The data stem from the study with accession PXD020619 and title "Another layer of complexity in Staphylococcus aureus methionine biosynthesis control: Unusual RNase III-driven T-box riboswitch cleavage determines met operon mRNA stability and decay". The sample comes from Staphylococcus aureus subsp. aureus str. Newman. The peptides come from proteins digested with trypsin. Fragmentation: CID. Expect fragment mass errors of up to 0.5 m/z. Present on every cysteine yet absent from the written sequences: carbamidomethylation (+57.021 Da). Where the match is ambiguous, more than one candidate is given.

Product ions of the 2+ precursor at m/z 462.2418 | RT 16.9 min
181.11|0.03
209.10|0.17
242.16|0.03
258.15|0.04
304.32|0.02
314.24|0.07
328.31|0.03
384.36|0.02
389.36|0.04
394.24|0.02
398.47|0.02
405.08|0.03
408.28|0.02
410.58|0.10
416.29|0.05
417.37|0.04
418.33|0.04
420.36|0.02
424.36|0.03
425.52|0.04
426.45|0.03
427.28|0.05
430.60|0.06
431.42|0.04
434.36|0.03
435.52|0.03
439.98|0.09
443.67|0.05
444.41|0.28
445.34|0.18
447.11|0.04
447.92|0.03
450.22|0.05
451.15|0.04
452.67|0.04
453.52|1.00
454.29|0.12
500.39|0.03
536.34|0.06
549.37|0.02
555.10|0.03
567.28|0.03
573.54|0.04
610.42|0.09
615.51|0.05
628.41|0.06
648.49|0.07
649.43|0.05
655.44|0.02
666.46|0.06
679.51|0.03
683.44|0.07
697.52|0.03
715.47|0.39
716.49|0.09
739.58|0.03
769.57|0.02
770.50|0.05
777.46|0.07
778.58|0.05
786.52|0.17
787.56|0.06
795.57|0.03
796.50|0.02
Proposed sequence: HASQMIAR(+10) - very high
Modifications: a heavy SILAC label on R8 | Formula: C31[13C]6H64N10[15N]4O11S | Precursor mass error: +0.9 ppm | Matched intensity: 45% | Cleavages seen: 4 of 7 | Protein: Sucrose-6-phosphate hydrolase (scrB, A0A0H3K9M9) | Position in protein: 134-141 | Organism: Staphylococcus aureus | Observed mass: 922.469 Da | Residues whose order the peaks leave open: M5-R8
Annotated peaks:
181.11	a_2+
209.10	b_2+
424.36	b_4+
453.52	parent-H2O++
500.39	y_4+
610.42	y_5-H2O+
628.41	y_5+
697.52	y_6-H2O+
715.47	y_6+
716.49	y_6+ isotope
786.52	y_7+
787.56	y_7+ isotope